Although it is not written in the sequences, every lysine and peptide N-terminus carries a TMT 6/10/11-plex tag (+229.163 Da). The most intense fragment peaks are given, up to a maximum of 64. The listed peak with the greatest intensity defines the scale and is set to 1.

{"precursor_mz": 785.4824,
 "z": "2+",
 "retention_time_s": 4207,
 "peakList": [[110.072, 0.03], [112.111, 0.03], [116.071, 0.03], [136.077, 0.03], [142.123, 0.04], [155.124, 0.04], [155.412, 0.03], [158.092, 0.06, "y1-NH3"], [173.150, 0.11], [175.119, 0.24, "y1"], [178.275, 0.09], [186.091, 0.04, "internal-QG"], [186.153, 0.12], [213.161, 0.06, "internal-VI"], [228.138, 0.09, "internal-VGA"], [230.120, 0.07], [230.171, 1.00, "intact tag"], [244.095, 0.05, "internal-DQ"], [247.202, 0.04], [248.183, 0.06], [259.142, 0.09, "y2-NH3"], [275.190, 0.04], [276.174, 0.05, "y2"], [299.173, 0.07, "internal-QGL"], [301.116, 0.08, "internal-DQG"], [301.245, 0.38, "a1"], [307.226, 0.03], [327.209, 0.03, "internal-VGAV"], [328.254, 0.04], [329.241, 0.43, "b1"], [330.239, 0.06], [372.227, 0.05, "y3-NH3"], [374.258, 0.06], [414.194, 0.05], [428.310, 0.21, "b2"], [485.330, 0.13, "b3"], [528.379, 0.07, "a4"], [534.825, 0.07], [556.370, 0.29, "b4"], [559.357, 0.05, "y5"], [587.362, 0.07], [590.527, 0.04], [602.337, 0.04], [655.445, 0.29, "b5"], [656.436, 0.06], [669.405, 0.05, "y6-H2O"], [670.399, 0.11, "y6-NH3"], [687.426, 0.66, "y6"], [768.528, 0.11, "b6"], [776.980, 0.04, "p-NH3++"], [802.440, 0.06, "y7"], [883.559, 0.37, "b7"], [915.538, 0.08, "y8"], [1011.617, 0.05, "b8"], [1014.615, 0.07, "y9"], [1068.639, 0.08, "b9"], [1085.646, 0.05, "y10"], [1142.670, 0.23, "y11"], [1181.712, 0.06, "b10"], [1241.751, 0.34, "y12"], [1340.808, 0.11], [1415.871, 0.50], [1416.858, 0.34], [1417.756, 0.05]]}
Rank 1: VVGAVIDQGLITR, secure, 99%
Formula: C67[13C]4H125N18[15N]O20
Calculated monoisotopic mass: 1568.9453 Da
Precursor error: +3.2 ppm
Matched intensity: 73%
Backbone bonds with an ion: 12 of 12
Protein: Uncharacterized protein C11orf98 (C11orf98, E9PRG8)
Location: 36-48
Species: Homo sapiens
Observed mass: 1568.950 Da
Order not shown by the fragments: none

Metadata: The study covers Homo sapiens and Rattus norvegicus. Digestion: Arg-C. The mass spectrometer used was Orbitrap Fusion Lumos, with HCD as the fragmentation method.